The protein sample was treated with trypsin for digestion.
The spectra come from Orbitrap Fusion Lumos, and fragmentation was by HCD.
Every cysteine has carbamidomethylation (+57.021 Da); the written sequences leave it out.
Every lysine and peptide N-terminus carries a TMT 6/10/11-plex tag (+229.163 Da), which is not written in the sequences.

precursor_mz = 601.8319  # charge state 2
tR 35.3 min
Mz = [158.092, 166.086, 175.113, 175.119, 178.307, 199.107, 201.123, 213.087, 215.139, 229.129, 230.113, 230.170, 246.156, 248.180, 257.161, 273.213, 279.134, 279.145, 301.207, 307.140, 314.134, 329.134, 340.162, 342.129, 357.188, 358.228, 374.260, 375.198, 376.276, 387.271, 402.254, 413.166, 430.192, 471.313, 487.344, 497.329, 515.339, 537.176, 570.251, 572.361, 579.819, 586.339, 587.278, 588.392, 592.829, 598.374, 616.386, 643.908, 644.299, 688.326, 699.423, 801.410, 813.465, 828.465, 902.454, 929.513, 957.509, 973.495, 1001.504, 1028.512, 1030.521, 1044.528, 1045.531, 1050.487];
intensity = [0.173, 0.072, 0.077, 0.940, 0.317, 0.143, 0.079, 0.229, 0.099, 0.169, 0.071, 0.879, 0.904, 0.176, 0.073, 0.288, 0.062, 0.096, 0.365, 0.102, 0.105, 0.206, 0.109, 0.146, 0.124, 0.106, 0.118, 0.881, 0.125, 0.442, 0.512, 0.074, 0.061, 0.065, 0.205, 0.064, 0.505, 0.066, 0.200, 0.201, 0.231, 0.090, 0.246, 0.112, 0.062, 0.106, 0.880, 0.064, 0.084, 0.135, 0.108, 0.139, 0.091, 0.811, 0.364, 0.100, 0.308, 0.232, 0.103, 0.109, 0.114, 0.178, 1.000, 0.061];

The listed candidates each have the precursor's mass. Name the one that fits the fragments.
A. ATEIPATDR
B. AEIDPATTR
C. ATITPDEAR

The answer is C, ATITPDEAR. How many b and y ions does each candidate match? 5 for A, 3 for B and 13 for C.

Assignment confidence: 99%
Labelled peaks: 175.119 [y1]; 246.156 [y2]; 375.198 [y3]; 616.386 [b4]; 230.170 [intact tag]; 828.465 [b6]; 402.254 [b2]; 515.339 [b3]; 301.207 [b1]; 902.454 [y8]; 957.509 [b7]; 273.213 [a1]; 587.278 [y5]; 213.087 [internal-PD]; 487.344 [a3]; 570.251 [y5-17]; 158.092 [y1-17]; 229.129 [y2-17]; 342.129 [internal-PDE]; 199.107 [internal-TP]; 801.410 [y7]; 688.326 [y6]; 357.188 [y3-18]; 374.260 [a2]; 588.392 [a4]; 598.374 [b4-18]; 314.134 [internal-TPD]; 929.513 [a7]; 215.139 [internal-TI]; 413.166 [internal-PDEA]; 497.329 [b3-18]; 592.829 [p-18(2+)]